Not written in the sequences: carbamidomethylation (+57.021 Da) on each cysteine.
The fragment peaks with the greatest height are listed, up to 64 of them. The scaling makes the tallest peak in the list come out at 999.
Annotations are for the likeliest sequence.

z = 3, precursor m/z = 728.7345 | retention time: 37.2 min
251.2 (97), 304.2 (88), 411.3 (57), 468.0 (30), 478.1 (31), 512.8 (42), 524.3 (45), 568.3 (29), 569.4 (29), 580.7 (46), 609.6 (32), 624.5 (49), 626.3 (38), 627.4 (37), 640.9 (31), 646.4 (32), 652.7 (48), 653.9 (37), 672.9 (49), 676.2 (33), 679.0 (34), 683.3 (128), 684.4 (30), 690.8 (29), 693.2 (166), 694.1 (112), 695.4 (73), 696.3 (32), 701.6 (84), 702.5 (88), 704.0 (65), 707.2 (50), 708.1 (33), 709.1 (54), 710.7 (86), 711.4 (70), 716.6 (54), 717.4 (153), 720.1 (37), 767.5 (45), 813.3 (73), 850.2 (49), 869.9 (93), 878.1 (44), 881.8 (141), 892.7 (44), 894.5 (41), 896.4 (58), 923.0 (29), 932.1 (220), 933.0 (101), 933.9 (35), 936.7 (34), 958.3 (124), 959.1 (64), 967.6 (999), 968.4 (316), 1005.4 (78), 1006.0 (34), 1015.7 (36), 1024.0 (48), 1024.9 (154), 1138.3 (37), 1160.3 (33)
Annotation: 568.3 -> y4, 767.5 -> y6 +AQ, 896.4 -> y7 +E, 881.8 -> y15(2+), 932.1 -> y16(2+) +T, 251.2 -> b2 +HL, 609.6 -> b11(2+), 304.2 -> b3-H2O, 967.6 -> y8 or y17(2+)
Putative peptide: HLATHFNLLIGAEAQHQKR
Match probability: 99%
Elemental formula: C97H154N32O26 | Precursor error: +4.8 ppm | Share of listed intensity explained: 33% | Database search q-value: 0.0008 | Protein's organism: Homo sapiens | Measured neutral mass: 2183.182 Da | Stretches of unproven order: H1-L2, H5-G11, A14-Q15, H16-R19

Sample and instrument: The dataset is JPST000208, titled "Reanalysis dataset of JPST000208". The sample analysed here came from Homo sapiens. Enzyme used for proteolysis: trypsin. Instrument used: LTQ Orbitrap Velos. Fragment masses are of low resolution, good to about 0.5 m/z.